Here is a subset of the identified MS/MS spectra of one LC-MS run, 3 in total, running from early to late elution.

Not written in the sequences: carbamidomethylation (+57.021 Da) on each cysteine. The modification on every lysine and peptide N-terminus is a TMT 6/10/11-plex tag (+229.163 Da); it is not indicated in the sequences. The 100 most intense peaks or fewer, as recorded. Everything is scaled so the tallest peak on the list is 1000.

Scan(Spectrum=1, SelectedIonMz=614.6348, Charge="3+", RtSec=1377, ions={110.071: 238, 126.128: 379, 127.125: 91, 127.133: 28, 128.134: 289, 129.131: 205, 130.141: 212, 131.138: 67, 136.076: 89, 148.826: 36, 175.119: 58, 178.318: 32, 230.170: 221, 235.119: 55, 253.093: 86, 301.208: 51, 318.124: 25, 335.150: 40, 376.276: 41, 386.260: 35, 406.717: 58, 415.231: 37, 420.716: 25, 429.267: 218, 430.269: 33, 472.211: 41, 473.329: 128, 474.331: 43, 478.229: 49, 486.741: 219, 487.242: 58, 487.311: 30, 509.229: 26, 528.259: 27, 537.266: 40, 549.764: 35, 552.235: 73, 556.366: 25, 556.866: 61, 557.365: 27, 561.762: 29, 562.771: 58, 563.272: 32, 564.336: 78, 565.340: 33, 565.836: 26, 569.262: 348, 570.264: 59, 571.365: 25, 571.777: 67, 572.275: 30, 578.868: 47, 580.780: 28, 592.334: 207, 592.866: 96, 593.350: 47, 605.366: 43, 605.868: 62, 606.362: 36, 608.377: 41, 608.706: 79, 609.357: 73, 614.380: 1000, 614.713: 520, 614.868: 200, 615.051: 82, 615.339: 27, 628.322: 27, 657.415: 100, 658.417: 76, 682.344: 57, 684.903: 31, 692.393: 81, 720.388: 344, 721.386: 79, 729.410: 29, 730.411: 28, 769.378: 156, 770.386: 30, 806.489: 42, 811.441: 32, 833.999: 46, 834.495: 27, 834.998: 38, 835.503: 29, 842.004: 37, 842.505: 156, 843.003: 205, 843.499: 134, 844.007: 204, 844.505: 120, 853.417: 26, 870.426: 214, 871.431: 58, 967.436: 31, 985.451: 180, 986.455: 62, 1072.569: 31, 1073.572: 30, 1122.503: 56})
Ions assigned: y(1) = 175.119, y(2) = 335.150, y(3) = 472.211, y(4) = 569.262, y(5) = 682.344, y(6) = 769.378, y(7) = 870.426, y(8) = 985.451, y(9) = 1122.503, y(9)^2 = 561.762, b(1) = 301.208, b(2) = 429.267, b(3) = 592.334, b(4) = 720.388, b(6)^2 = 486.741, b(7)^2 = 537.266, b(8)^2 = 580.780, y(2)-NH3 = 318.124, y(4)-NH3 = 552.235, y(8)-H2O = 967.436, b(5)-NH3^2 = 420.716, b(6)-NH3^2 = 478.229, b(7)-H2O^2 = 528.259, b(8)-H2O^2 = 571.777, b(9)-H2O^2 = 628.322, a(3) = 564.336, a(4) = 692.393, int. PH = 235.119, int. HD = 253.093, imm(H) = 110.071, imm(Y) = 136.076, intact tag = 230.170, reporter ion = 126.128, reporter ion = 127.125, reporter ion = 127.133, reporter ion = 128.134, reporter ion = 129.131, reporter ion = 130.141, reporter ion = 131.138, b(2)+i = 430.269, b(6)^2+i = 487.242, a(3)+i = 565.340, y(4)+i = 570.264, b(8)-H2O^2+i = 572.275, b(4)+i = 721.386, y(6)+i = 770.386, y(7)+i = 871.431, y(8)+i = 986.455
Candidate peptides:
  AQYQHDTSLPHCR (almost certain)
Bonds covered: 12 of 12; Protein: General transcription and DNA repair factor IIH helicase subunit XPD (ERCC2, P18074); Protein positions: 144-156; Taxon: Homo sapiens

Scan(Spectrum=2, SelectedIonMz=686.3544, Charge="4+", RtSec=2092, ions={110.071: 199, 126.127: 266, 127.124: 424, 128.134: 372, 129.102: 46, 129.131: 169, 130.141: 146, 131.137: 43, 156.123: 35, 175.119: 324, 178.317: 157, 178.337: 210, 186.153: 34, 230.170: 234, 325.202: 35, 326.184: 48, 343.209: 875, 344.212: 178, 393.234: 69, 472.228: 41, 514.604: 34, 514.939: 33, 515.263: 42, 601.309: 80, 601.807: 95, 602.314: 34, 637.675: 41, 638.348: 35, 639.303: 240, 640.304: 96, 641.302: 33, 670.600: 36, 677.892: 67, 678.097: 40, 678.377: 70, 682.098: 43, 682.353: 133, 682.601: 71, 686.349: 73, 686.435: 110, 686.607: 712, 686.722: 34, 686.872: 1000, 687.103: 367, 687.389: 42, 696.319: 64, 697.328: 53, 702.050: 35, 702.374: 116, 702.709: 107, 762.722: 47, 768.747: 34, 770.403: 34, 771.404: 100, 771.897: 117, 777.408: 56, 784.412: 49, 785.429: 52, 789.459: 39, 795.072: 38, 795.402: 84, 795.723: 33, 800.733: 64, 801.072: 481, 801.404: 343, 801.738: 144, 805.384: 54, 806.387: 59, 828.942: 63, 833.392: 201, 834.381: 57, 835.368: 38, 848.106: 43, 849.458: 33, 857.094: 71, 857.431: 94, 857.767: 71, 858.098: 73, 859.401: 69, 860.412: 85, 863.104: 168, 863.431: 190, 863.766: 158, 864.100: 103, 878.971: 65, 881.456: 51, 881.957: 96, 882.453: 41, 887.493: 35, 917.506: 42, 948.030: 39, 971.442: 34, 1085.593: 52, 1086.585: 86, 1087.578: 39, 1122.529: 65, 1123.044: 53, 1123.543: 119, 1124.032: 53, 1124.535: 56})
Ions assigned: y(1) = 175.119, y(3) = 343.209, y(10)^2 = 601.309, y(16)^3 = 702.050, b(1) = 393.234, b(3) = 639.303, b(4) = 696.319, b(5) = 833.392, b(9)^2 = 771.404, b(9)^3 = 514.604, b(16)^3 = 800.733, y(3)-NH3 = 326.184, y(12)-NH3^2 = 828.942, a(5) = 805.384, precursor-NH3^4 = 682.098, imm(H) = 110.071, intact tag = 230.170, reporter ion = 126.127, reporter ion = 127.124, reporter ion = 128.134, reporter ion = 129.131, reporter ion = 130.141, reporter ion = 131.137, y(3)+i = 344.212, b(9)^3+i = 514.939, y(10)^2+i = 601.807, y(10)^2+2i = 602.314, b(3)+i = 640.304, b(3)+2i = 641.302, precursor-NH3^4+i = 682.353, precursor-NH3^4+2i = 682.601, b(4)+i = 697.328
Candidate peptides:
  YMDGHHVKDISCLNRDPAR (highly likely)
Bonds covered: 7 of 18; Protein: Mitochondrial import inner membrane translocase subunit TIM50 (TIMM50, Q3ZCQ8); Protein positions: 225-243; Taxon: Homo sapiens

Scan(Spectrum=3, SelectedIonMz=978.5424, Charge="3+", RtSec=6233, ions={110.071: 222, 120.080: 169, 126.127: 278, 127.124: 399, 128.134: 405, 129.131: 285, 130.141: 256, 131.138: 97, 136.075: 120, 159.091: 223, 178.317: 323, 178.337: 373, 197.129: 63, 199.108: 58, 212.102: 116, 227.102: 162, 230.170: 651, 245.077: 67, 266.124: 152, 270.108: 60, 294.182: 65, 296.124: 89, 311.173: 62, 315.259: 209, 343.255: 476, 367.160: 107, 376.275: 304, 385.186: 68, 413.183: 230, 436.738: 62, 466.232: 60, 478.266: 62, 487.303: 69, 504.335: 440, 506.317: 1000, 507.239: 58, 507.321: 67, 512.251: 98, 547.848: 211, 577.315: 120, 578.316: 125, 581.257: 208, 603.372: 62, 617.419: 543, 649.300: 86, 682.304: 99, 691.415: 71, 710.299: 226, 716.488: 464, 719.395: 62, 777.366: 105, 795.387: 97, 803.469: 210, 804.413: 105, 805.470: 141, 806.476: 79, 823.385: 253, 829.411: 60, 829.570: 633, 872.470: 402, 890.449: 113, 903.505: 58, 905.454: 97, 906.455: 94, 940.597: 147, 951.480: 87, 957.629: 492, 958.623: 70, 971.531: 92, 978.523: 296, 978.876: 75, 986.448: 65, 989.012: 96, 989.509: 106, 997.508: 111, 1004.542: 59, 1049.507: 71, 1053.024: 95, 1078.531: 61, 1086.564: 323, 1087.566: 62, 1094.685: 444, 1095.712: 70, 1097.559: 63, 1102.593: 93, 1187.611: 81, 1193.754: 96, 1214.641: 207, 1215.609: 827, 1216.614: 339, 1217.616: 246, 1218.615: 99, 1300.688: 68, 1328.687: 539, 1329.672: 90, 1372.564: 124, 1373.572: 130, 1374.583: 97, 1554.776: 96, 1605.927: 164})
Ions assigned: y(1) = 376.275, y(2) = 504.335, y(3) = 617.419, y(4) = 716.488, y(5) = 829.570, y(6) = 957.629, y(7) = 1094.685, y(7)^2 = 547.848, y(8) = 1193.754, y(11) = 1605.927, y(11)^2 = 803.469, y(19)^2 = 1214.641, b(1) = 343.255, b(2) = 506.317, b(3) = 603.372, b(6) = 872.470, b(7) = 971.531, b(8) = 1086.564, b(9) = 1215.609, b(10) = 1328.687, b(12) = 1554.776, b(15)^2 = 989.012, b(16)^2 = 1053.024, y(2)-NH3 = 487.303, y(6)-NH3 = 940.597, a(1) = 315.259, a(9) = 1187.611, int. PE-CO = 199.108, int. PE = 227.102, int. DE = 245.077, int. HQ = 266.124, int. PGD = 270.108, int. PPGD = 367.160, int. PEW = 413.183, int. PPGDV = 466.232, int. PEWV = 512.251, int. PPGDVD = 581.257, int. PEWVHQ = 777.366, imm(H) = 110.071, imm(Y) = 136.075, imm(W) = 159.091, intact tag = 230.170, reporter ion = 126.127, reporter ion = 127.124, reporter ion = 128.134, reporter ion = 129.131, reporter ion = 130.141, reporter ion = 131.138, b(2)+i = 507.321, b(15)^2+i = 989.509, b(8)+i = 1087.566, b(9)+i = 1216.614, b(9)+2i = 1217.616, b(9)+3i = 1218.615
Candidate peptides:
  LYPPGDVDEIPEWVHQLVIQK (almost certain)
Bonds covered: 17 of 20; Protein: RNA demethylase ALKBH5 (ALKBH5, Q6P6C2); Protein positions: 155-175; Taxon: Homo sapiens

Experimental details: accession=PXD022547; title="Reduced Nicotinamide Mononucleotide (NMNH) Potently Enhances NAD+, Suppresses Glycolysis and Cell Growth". The sample originates from Homo sapiens. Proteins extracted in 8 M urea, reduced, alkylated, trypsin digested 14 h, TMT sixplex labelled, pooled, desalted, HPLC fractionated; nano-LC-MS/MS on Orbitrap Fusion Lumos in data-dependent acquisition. The sample: material: cultured cells. The protein sample was treated with trypsin for digestion. The mass spectrometer used was Orbitrap Fusion Lumos, with HCD as the fragmentation method.